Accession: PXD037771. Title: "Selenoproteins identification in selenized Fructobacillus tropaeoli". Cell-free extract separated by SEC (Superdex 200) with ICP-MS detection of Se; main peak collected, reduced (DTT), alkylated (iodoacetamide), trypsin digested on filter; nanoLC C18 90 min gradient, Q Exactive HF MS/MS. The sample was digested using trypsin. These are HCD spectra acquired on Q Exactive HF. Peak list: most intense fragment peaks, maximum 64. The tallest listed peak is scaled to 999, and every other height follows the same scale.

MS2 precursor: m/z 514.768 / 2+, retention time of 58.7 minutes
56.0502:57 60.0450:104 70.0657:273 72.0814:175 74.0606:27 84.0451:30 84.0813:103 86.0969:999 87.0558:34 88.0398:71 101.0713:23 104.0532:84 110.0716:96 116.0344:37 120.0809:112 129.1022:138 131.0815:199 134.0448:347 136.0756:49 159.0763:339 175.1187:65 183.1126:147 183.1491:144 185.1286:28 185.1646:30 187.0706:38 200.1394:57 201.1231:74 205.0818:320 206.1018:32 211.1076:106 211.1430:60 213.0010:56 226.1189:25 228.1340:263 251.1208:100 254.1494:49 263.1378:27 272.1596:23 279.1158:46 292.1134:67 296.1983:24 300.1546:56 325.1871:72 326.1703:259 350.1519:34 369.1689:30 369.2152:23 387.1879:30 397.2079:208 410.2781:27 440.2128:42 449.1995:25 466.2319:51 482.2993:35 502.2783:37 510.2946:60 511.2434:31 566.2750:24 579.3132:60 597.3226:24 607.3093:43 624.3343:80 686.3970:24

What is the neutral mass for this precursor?
With 1.00728 as the proton mass, (m/z − 1.00728) × 2 = 1027.521 Da.

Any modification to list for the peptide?
No, there is none to report.

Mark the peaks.
y1 +D 134.0448, y2 +A 205.0818, y3 +S 292.1134, b2 +LN 228.1340, b3 +P 325.1871, b6 +IDA 624.3343, y1-H2O 116.0344, y2-H2O 187.0706, y4-H2O 387.1879, b2-NH3 211.1076, b6-NH3 607.3093, a2 200.1394, internal SA-CO 131.0815, internal SA 159.0763, internal LS-H2O 183.1126, internal PI-CO 183.1491, internal AL 185.1286, internal LS 201.1231, internal PI 211.1430, internal ALS-H2O 254.1494, internal ALS 272.1596, internal IDA 300.1546, internal PID 326.1703, internal PIDA 397.2079, internal NPID 440.2128, internal PIDAL 510.2946, internal PIDALS 597.3226, imm. S 60.0450, imm. P 70.0657, imm. L/I 86.0969, imm. N 87.0558, imm. D 88.0398

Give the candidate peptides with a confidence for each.
LNPIDALSAD
Conf.: high

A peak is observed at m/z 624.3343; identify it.
The ion b6 gives the peak at m/z 624.3343; it corresponds to the first 6 residues (LNPIDA), charge 1+.

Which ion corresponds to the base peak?
m/z 86.0969, ion imm. L/I, the immonium ion of leucine or isoleucine.

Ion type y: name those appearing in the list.
y1, y2 and y3.